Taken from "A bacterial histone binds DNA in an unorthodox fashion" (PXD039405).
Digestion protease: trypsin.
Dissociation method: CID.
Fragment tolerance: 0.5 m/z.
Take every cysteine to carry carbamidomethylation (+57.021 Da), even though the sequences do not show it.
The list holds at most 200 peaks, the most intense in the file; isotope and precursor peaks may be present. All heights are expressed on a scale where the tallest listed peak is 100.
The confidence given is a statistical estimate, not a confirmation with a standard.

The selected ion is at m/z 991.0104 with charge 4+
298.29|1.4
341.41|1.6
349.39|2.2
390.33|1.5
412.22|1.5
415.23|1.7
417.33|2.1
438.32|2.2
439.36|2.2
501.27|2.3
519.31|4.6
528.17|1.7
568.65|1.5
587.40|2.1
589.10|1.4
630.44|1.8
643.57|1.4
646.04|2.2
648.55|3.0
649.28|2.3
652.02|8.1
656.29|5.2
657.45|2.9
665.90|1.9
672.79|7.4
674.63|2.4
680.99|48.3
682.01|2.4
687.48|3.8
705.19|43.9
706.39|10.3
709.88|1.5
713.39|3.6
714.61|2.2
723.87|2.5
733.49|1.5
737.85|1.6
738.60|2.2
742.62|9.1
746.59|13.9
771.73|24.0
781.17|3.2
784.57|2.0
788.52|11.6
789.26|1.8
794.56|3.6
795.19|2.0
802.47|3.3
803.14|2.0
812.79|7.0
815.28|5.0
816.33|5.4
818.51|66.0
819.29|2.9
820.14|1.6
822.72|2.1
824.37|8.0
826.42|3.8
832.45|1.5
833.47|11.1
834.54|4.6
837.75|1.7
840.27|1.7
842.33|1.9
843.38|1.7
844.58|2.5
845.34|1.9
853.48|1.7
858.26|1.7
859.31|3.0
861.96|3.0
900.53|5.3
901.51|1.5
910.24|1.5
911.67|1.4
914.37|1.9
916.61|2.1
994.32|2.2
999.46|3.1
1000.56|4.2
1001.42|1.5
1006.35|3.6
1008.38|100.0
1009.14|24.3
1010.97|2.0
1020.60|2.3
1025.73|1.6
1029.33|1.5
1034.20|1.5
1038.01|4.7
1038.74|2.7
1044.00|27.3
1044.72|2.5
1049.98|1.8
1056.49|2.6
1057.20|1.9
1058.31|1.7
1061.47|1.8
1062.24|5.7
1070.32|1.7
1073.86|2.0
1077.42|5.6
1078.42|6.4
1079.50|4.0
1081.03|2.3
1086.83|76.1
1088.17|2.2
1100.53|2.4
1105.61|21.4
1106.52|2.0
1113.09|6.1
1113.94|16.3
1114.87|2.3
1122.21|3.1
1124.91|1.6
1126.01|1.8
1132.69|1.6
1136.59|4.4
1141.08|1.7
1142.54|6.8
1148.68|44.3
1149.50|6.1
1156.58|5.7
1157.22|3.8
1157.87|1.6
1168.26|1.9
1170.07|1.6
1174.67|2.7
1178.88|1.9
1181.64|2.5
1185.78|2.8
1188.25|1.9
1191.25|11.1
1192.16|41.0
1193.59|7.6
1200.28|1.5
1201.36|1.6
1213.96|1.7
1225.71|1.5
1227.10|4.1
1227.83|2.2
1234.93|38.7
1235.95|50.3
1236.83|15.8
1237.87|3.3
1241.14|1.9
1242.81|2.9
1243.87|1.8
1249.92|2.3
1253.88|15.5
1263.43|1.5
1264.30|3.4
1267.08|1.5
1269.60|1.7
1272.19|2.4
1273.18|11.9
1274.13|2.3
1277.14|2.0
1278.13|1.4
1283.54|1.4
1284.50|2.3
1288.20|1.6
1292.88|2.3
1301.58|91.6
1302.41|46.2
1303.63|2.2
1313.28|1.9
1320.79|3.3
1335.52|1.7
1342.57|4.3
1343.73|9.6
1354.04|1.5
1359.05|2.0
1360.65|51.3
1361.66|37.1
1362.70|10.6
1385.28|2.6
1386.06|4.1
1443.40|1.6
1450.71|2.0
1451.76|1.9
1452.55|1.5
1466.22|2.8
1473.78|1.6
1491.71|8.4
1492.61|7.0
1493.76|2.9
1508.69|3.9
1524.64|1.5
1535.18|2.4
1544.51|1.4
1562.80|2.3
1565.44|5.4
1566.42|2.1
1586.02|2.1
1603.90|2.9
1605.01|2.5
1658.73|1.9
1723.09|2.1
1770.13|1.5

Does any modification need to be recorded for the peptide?
No, there is none to report.

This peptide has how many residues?
Residues: 39.

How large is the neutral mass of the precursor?
With 1.00728 as the proton mass, (m/z − 1.00728) × 4 = 3960.012 Da.

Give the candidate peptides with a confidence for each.
NLLAKPELGPIRPGSETLGAPISSAMPADMLQGEEEGGK
Probability: 99%

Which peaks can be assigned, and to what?
b12++ at 652.02; y13++ at 680.99; y7 at 705.19; y7 13C at 706.39; b22+++ at 742.62; y14++ at 746.59; b23+++ at 771.73; y8-H2O at 815.28; y8 at 833.47; y8 13C at 834.54; b20++ at 1008.38; y10 at 1077.42; b33+++ at 1105.61; b22++ at 1113.09; b23++ at 1156.58; b24-H2O++ or b35+++ at 1191.25; y11 at 1192.16; b25++ at 1235.95; b26++ at 1301.58; y13 at 1360.65; y13 13C at 1361.66; b28++ at 1385.28; y14 at 1491.71; y14 13C at 1492.61